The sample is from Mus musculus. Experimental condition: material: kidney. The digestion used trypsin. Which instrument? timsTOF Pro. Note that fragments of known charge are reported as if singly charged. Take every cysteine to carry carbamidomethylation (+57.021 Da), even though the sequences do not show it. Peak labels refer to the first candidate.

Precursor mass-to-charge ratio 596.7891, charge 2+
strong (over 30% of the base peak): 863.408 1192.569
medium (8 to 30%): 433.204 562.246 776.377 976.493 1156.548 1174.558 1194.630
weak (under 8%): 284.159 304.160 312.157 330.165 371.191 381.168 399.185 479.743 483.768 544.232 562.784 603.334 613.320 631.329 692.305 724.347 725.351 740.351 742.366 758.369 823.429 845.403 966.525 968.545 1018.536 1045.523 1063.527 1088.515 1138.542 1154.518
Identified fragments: 304.16 -> y2 | 312.16 -> b3-H2O | 330.17 -> b3 | 399.19 -> b4-H2O | 433.20 -> y3 | 479.74 -> y7-H2O++ | 544.23 -> y4-H2O | 562.25 -> y4 | 603.33 -> a5 | 613.32 -> b5-H2O | 631.33 -> b5 | 742.37 -> b6-H2O | 758.37 -> y5-H2O | 776.38 -> y5 | 845.40 -> y6-H2O | 863.41 -> y6 | 976.49 -> y7 | 1045.52 -> y8-H2O | 1063.53 -> y8 | 1192.57 -> precursor
Assignment: ESLSK[+86.0368]EEER, 90%
PTMs: hydroxyisobutyrylation on K5
Matched intensity: 75%
Bonds covered: 7 of 8
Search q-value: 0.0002
Source protein: Iron-sulfur clusters transporter ABCB7, mitochondrial (Abcb7, Q61102)
Protein positions: 725-733
Species: Mus musculus
Measured neutral mass: 1191.564 Da
Residues the ladder does not order: E8-R9